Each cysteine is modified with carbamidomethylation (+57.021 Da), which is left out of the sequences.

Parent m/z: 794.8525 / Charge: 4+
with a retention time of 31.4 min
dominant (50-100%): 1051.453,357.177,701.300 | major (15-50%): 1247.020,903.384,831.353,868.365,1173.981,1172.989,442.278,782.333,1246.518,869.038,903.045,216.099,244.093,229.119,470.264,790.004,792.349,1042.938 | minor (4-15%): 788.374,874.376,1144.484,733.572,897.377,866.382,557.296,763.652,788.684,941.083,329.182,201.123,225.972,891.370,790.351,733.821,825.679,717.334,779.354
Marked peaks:
442.278,y4
717.334,y6 +CD
788.374,y7 +A
792.349,y13(2+)
1051.453,y17(2+)
701.300,y17(3+)
1144.484,y19(2+) +GE
1172.989,y20(2+) +G
782.333,y20(3+)
1246.518,y21(2+) +F
831.353,y21(3+)
903.045,y23(3+) +SQ
229.119,b2 +LD
357.177,b3 +Q
470.264,b4 +L
557.296,b5 +S
1042.938,y17-NH3(2+)
201.123,a2
329.182,a3
790.351,p-H2O(4+)
216.099,int. SQ
244.093,int. DQ
903.384,y23(3+) iso1
1247.020,y21(2+) iso1
Best candidate: LDQLSQFGGEPCNFHDREEEACDVPAR (good)
Elemental formula: C132H198N40O48S2
Monoisotopic mass: 3175.3724 Da
Mass error: +2.7 ppm
Intensity explained: 74%
Backbone bonds with an ion: 12 of 26
Residues whose order the peaks leave open: L1-D2, G9-E10, P11-F14, H15-E20, C22-D23, V24-R27

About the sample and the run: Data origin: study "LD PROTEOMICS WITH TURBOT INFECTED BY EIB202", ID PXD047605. Species sampled: Scophthalmus maximus. The protease used was trypsin. Which instrument and fragmentation? Q Exactive HF and HCD.